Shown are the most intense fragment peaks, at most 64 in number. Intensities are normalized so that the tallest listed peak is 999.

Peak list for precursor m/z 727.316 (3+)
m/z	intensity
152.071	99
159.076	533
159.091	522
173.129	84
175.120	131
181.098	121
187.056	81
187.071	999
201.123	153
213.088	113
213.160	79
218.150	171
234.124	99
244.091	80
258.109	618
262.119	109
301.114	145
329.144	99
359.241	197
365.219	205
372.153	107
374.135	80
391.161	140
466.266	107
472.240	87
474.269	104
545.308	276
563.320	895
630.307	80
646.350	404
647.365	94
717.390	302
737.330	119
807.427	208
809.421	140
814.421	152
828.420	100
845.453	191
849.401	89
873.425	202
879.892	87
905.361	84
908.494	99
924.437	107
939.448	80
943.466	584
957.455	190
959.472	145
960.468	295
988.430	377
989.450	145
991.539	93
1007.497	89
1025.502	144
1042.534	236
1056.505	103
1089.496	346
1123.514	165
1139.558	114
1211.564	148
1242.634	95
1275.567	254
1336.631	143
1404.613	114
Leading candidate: DAAAGENFEWTDM[Oxidation]YPTFAK
Match probability: 99%
Molecular formula: C98H134N22O33S; Calculated mass: 2178.9204 Da; Source protein: Rubrerythrin (ANACAC_02855, B0MH93); Neutral mass: 2178.926 Da
Fragment ions: a2 at 159.076 | immonium W at 159.091 | b2 at 187.071 | y2-NH3 at 201.123 | y2 at 218.150 | int(NF-CO) at 234.124 | int(EN) at 244.091 | b3 at 258.109 | int(NF) at 262.119 | int(GEN) at 301.114 | b4 at 329.144 | y3 at 365.219 | int(AGEN) at 372.153 | int(ENF) at 391.161 | y4 at 466.266 | y5-H2O at 545.308 | y5 at 563.320 | y7-CH4SO at 809.421 | y7 at 873.425 | b9 at 905.361 | y8 at 988.430 | y9 at 1089.496 | y10 at 1275.567 | y11 at 1404.613

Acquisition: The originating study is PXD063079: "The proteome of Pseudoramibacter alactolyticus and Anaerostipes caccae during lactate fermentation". The study's record names Anaerostipes caccae and Pseudoramibacter alactolyticus. Sample details: material: cells; time: mid-exponential phase. Peptides were generated by digestion with trypsin. The peptide ions were fragmented by HCD; the mass spectrometer was Q Exactive.